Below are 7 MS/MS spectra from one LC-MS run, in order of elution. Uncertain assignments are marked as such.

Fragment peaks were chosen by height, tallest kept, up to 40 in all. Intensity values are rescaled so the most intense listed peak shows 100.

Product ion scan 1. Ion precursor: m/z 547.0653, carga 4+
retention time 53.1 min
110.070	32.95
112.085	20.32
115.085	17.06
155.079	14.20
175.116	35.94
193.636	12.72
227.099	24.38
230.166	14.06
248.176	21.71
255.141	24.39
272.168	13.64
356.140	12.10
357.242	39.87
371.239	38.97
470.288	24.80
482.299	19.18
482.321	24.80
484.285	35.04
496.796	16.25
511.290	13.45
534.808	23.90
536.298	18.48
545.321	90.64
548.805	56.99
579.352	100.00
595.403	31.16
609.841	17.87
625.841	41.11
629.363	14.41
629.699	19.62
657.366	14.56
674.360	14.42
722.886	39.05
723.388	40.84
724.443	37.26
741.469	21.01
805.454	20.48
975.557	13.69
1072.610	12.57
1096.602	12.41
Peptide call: [+229.1629]-RLLEPEEPGLSRPPLPR [secure]
Theoretical neutral mass: 2184.2582 Da
Bond coverage: 11 of 16
Protein's organism: Mus musculus
Observed mass: 2184.232 Da
Fragment matches:
110.070	32.95 <?>
112.085	20.32 <imm. R-NH3>
115.085	17.06 <?>
155.079	14.20 <internal PG>
175.116	35.94 <y1>
193.636	12.72 <b1^2>
227.099	24.38 <internal EP>
230.166	14.06 <intact tag>
248.176	21.71 <?>
255.141	24.39 <y2-NH3>
272.168	13.64 <y2>
356.140	12.10 <internal EPE>
357.242	39.87 <?>
371.239	38.97 <b4^2>
470.288	24.80 <?>
482.299	19.18 <y4>
482.321	24.80 <b2-NH3>
484.285	35.04 <b6^2>
496.796	16.25 <y9^2>
511.290	13.45 <internal PGLSR>
534.808	23.90 <?>
536.298	18.48 <b12^3>
545.321	90.64 <y10^2>
548.805	56.99 <b7^2>
579.352	100.00 <y5>
595.403	31.16 <b3-NH3>
609.841	17.87 <y11^2>
625.841	41.11 <b9^2>
629.363	14.41 <?>
629.699	19.62 <?>
657.366	14.56 <?>
674.360	14.42 <y12^2>
722.886	39.05 <y13^2>
723.388	40.84 <y13^2 13C>
724.443	37.26 <b4-NH3>
741.469	21.01 <b4>
805.454	20.48 <y7-NH3>
975.557	13.69 <y9-NH3>
1072.610	12.57 <y10-NH3>
1096.602	12.41 <b7>

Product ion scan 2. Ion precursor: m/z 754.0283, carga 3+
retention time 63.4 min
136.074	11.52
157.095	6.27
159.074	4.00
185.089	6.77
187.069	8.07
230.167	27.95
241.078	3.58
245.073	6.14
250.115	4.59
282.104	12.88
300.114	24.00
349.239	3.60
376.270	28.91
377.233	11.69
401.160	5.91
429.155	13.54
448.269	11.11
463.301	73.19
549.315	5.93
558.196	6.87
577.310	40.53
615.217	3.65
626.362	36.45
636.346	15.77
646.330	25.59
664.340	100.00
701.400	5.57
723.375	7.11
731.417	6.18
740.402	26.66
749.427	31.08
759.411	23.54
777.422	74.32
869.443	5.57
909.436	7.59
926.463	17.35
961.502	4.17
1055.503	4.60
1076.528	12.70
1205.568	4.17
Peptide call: [+229.1629]-FAESLPSDEEGENYSK[+229.1629] [secure]
Theoretical neutral mass: 2259.0949 Da
Bond coverage: 14 of 15
Protein's organism: Mus musculus
Observed mass: 2259.063 Da
Fragment matches:
136.074	11.52 <imm. Y>
157.095	6.27 <internal PS-CO>
159.074	4.00 <internal EG-CO>
185.089	6.77 <internal PS>
187.069	8.07 <internal EG>
230.167	27.95 <intact tag>
241.078	3.58 <?>
245.073	6.14 <internal DE>
250.115	4.59 <?>
282.104	12.88 <internal PSD-H2O>
300.114	24.00 <internal PSD>
349.239	3.60 <a1>
376.270	28.91 <y1>
377.233	11.69 <b1>
401.160	5.91 <?>
429.155	13.54 <internal PSDE>
448.269	11.11 <b2>
463.301	73.19 <y2>
549.315	5.93 <a3>
558.196	6.87 <internal PSDEE>
577.310	40.53 <b3>
615.217	3.65 <internal PSDEEG>
626.362	36.45 <y3>
636.346	15.77 <a4>
646.330	25.59 <b4-H2O>
664.340	100.00 <b4>
701.400	5.57 <?>
723.375	7.11 <y4-NH3>
731.417	6.18 <?>
740.402	26.66 <y4>
749.427	31.08 <a5>
759.411	23.54 <b5-H2O>
777.422	74.32 <b5>
869.443	5.57 <y5>
909.436	7.59 <y6-NH3>
926.463	17.35 <y6>
961.502	4.17 <b7>
1055.503	4.60 <y7>
1076.528	12.70 <b8>
1205.568	4.17 <b9>

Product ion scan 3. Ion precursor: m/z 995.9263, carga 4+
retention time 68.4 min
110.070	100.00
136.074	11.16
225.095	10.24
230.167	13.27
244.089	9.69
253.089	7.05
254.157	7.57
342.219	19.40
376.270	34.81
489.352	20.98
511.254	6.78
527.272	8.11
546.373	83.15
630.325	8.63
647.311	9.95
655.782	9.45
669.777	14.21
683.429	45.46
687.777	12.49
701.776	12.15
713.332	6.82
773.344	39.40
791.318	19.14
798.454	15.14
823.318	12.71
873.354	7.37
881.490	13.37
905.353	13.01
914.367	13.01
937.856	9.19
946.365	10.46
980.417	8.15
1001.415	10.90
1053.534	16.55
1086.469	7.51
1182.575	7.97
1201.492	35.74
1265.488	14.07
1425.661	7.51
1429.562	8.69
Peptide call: [+42.0106]-ADPRQEFDTM[+15.9949]EDHAGDYTLLQDQEGDM[+15.9949]DHGLK[+229.1629] [uncertain]
Observed mass: 3979.676 Da
Fragment matches:
110.070	100.00 <imm. H>
136.074	11.16 <imm. Y>
225.095	10.24 <internal DH-CO>
230.167	13.27 <intact tag>
244.089	9.69 <internal QD>
253.089	7.05 <internal DH>
254.157	7.57 <internal PR>
342.219	19.40 <y4^2>
376.270	34.81 <y1>
489.352	20.98 <y2>
511.254	6.78 <internal PRQE>
527.272	8.11 <?>
546.373	83.15 <y3>
630.325	8.63 <?>
647.311	9.95 <?>
655.782	9.45 <?>
669.777	14.21 <?>
683.429	45.46 <y4>
687.777	12.49 <?>
701.776	12.15 <?>
713.332	6.82 <?>
773.344	39.40 <internal PRQEFD>
791.318	19.14 <?>
798.454	15.14 <y5>
823.318	12.71 <?>
873.354	7.37 <?>
881.490	13.37 <y6-CH4SO>
905.353	13.01 <?>
914.367	13.01 <?>
937.856	9.19 <?>
946.365	10.46 <?>
980.417	8.15 <?>
1001.415	10.90 <b8>
1053.534	16.55 <y8-CH4SO>
1086.469	7.51 <?>
1182.575	7.97 <y9-CH4SO>
1201.492	35.74 <?>
1265.488	14.07 <?>
1425.661	7.51 <y11-CH4SO>
1429.562	8.69 <b12-CH4SO>

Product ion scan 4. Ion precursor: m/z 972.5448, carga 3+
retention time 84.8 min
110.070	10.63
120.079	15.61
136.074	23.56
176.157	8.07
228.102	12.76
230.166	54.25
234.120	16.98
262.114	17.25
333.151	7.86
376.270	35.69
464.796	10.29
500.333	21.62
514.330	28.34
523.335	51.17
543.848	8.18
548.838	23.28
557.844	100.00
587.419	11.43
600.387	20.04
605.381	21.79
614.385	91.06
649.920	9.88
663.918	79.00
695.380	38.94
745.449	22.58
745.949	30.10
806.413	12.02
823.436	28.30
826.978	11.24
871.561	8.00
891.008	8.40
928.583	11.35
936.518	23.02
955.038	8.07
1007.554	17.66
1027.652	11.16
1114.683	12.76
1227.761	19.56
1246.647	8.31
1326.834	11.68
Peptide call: [+229.1629]-K[+229.1629]VGQGVSLVYYQQALQGDFK[+229.1629] [secure]
Theoretical neutral mass: 2914.6525 Da
Bond coverage: 16 of 19
Protein's organism: Mus musculus
Observed mass: 2914.613 Da
Fragment matches:
110.070	10.63 <?>
120.079	15.61 <imm. F>
136.074	23.56 <imm. Y>
176.157	8.07 <?>
228.102	12.76 <?>
230.166	54.25 <intact tag>
234.120	16.98 <?>
262.114	17.25 <?>
333.151	7.86 <?>
376.270	35.69 <y1>
464.796	10.29 <b5^2>
500.333	21.62 <?>
514.330	28.34 <b6^2>
523.335	51.17 <y2>
543.848	8.18 <?>
548.838	23.28 <b7-H2O^2>
557.844	100.00 <b7^2>
587.419	11.43 <b1>
600.387	20.04 <?>
605.381	21.79 <b8-H2O^2>
614.385	91.06 <b8^2>
649.920	9.88 <?>
663.918	79.00 <b9^2>
695.380	38.94 <y4>
745.449	22.58 <b10^2>
745.949	30.10 <b10^2 13C>
806.413	12.02 <y5-NH3>
823.436	28.30 <y5>
826.978	11.24 <b11^2>
871.561	8.00 <b4>
891.008	8.40 <b12^2>
928.583	11.35 <b5>
936.518	23.02 <y6>
955.038	8.07 <b13^2>
1007.554	17.66 <y7>
1027.652	11.16 <b6>
1114.683	12.76 <b7>
1227.761	19.56 <b8>
1246.647	8.31 <y9-NH3>
1326.834	11.68 <b9>

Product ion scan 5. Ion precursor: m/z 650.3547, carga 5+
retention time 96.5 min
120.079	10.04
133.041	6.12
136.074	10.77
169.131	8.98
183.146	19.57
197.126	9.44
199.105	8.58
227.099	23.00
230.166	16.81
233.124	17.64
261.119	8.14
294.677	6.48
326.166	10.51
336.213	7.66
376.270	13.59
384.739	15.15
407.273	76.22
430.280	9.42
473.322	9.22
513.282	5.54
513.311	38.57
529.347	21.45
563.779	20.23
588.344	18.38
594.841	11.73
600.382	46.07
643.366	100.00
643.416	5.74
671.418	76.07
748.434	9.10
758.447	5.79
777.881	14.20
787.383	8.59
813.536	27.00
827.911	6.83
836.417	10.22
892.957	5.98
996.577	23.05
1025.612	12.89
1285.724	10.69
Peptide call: [+229.1629]-SLVAAPVEIAEC[+57.0215]GPEPIPYPDPALK[+229.1629]R [probable]
Theoretical neutral mass: 3246.7728 Da
Bond coverage: 10 of 25
Protein's organism: Mus musculus
Observed mass: 3246.737 Da
Fragment matches:
120.079	10.04 <?>
133.041	6.12 <imm. C(cam)>
136.074	10.77 <imm. Y>
169.131	8.98 <internal PV-CO>
183.146	19.57 <?>
197.126	9.44 <internal PV>
199.105	8.58 <internal PE-CO>
227.099	23.00 <internal PE>
230.166	16.81 <intact tag>
233.124	17.64 <internal PY-CO>
261.119	8.14 <internal PY>
294.677	6.48 <?>
326.166	10.51 <internal PVE>
336.213	7.66 <?>
376.270	13.59 <?>
384.739	15.15 <?>
407.273	76.22 <y5^2>
430.280	9.42 <b2>
473.322	9.22 <?>
513.282	5.54 <?>
513.311	38.57 <y7^2>
529.347	21.45 <b3>
563.779	20.23 <?>
588.344	18.38 <?>
594.841	11.73 <y8^2>
600.382	46.07 <b4>
643.366	100.00 <y9^2>
643.416	5.74 <?>
671.418	76.07 <b5>
748.434	9.10 <y11^2>
758.447	5.79 <?>
777.881	14.20 <?>
787.383	8.59 <?>
813.536	27.00 <y5>
827.911	6.83 <?>
836.417	10.22 <?>
892.957	5.98 <?>
996.577	23.05 <b8>
1025.612	12.89 <y7>
1285.724	10.69 <y9>

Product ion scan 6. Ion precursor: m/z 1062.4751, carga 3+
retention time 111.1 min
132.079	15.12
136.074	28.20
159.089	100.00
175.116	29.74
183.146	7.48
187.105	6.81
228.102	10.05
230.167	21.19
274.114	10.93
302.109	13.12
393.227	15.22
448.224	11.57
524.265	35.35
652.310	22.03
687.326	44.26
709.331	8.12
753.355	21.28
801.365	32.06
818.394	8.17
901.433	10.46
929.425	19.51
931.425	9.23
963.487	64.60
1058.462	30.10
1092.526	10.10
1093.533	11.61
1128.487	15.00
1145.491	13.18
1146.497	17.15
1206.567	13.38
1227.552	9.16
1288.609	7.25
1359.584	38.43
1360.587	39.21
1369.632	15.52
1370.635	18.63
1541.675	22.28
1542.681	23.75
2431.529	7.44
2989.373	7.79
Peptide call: [+229.1629]-YMYNQESVDWVGDYNEPLTGFSWR [secure]
Theoretical neutral mass: 3184.4439 Da
Bond coverage: 17 of 23
Protein's organism: Mus musculus
Observed mass: 3184.403 Da
Fragment matches:
132.079	15.12 <?>
136.074	28.20 <imm. Y>
159.089	100.00 <imm. W>
175.116	29.74 <y1>
183.146	7.48 <?>
187.105	6.81 <internal SV>
228.102	10.05 <?>
230.167	21.19 <intact tag>
274.114	10.93 <internal SW>
302.109	13.12 <internal DW>
393.227	15.22 <b1>
448.224	11.57 <y3>
524.265	35.35 <b2>
652.310	22.03 <y5>
687.326	44.26 <b3>
709.331	8.12 <?>
753.355	21.28 <y6>
801.365	32.06 <b4>
818.394	8.17 <?>
901.433	10.46 <a5>
929.425	19.51 <b5>
931.425	9.23 <?>
963.487	64.60 <y8>
1058.462	30.10 <b6>
1092.526	10.10 <y9>
1093.533	11.61 <y9 13C>
1128.487	15.00 <?>
1145.491	13.18 <b7>
1146.497	17.15 <b7 13C>
1206.567	13.38 <y10>
1227.552	9.16 <?>
1288.609	7.25 <?>
1359.584	38.43 <b9>
1360.587	39.21 <b9 13C>
1369.632	15.52 <y11>
1370.635	18.63 <y11 13C>
1541.675	22.28 <y13>
1542.681	23.75 <y13 13C>
2431.529	7.44 <?>
2989.373	7.79 <?>

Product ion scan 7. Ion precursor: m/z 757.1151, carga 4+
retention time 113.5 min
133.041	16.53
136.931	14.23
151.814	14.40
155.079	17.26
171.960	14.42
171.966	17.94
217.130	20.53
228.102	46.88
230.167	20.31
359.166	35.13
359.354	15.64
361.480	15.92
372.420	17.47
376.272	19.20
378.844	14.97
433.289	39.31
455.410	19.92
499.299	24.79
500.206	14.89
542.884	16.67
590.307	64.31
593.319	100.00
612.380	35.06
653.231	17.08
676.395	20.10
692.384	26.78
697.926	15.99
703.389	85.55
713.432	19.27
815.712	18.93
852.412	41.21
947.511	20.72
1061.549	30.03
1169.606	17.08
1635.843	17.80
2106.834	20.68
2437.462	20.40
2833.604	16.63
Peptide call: [+229.1629]-SLC[+57.0215]IPFNPLC[+57.0215]ELQPGAM[+15.9949]C[+57.0215]VC[+57.0215]GK[+229.1629] [probable]
Theoretical neutral mass: 3024.4769 Da
Bond coverage: 9 of 21
Protein's organism: Mus musculus
Observed mass: 3024.431 Da
Fragment matches:
133.041	16.53 <imm. C(cam)>
136.931	14.23 <?>
151.814	14.40 <?>
155.079	17.26 <internal PG>
171.960	14.42 <?>
171.966	17.94 <?>
217.130	20.53 <?>
228.102	46.88 <?>
230.167	20.31 <intact tag>
359.166	35.13 <internal PFN>
359.354	15.64 <?>
361.480	15.92 <?>
372.420	17.47 <?>
376.272	19.20 <y1>
378.844	14.97 <?>
433.289	39.31 <y2>
455.410	19.92 <?>
499.299	24.79 <?>
500.206	14.89 <internal PLC[+57.0215]E>
542.884	16.67 <?>
590.307	64.31 <b3>
593.319	100.00 <y3>
612.380	35.06 <?>
653.231	17.08 <?>
676.395	20.10 <?>
692.384	26.78 <y4>
697.926	15.99 <?>
703.389	85.55 <b4>
713.432	19.27 <?>
815.712	18.93 <?>
852.412	41.21 <y5>
947.511	20.72 <b6>
1061.549	30.03 <b7>
1169.606	17.08 <?>
1635.843	17.80 <?>
2106.834	20.68 <?>
2437.462	20.40 <?>
2833.604	16.63 <?>

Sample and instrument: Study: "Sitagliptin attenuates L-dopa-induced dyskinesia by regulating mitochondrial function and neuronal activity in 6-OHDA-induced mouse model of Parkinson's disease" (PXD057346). The sample originates from Mus musculus. Sample details: run type: fraction series; material: striatum; mixed conditions: vehicle + L-dopa and sitagliptin + L-dopa; fraction: fraction 01. For digestion, trypsin was used. Fragment spectra were generated by HCD and measured on Orbitrap Exploris 240.